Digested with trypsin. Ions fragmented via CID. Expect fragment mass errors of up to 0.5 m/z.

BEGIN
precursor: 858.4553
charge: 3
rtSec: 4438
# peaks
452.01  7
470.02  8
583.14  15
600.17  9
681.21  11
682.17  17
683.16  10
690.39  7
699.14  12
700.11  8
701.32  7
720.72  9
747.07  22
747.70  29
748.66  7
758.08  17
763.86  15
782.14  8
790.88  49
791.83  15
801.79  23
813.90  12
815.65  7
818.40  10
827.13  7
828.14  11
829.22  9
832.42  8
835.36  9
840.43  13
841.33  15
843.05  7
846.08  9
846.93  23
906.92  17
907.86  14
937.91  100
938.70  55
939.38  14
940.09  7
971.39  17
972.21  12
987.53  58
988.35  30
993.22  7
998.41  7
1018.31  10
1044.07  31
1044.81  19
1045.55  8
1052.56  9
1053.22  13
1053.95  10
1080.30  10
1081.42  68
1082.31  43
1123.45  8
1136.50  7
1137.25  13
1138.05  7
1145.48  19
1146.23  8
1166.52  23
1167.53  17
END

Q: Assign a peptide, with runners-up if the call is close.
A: QLSSALVFFSNPVTAASAAQSLHAR - 0.99

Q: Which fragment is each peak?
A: 583.14 y5+, 747.70 y15++, 790.88 y16++, 937.91 y18++, 987.53 y19++, 1044.07 y20++, 1123.45 y22++, 815.65 y24+++, 600.17 b6+, 699.14 b7+, 1080.30 b10+, 835.36 y8-H2O+, 470.02 b5-NH3+, 681.21 b7-H2O+ or y14-H2O++

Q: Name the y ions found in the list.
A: y5, y15, y16, y18, y19, y20, y22 and y24.

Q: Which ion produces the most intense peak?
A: That peak, m/z 937.91, is y18++: the last 18 residues (FFSNPVTAASAAQSLHAR), charge 2+.

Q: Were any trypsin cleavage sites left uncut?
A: No, none.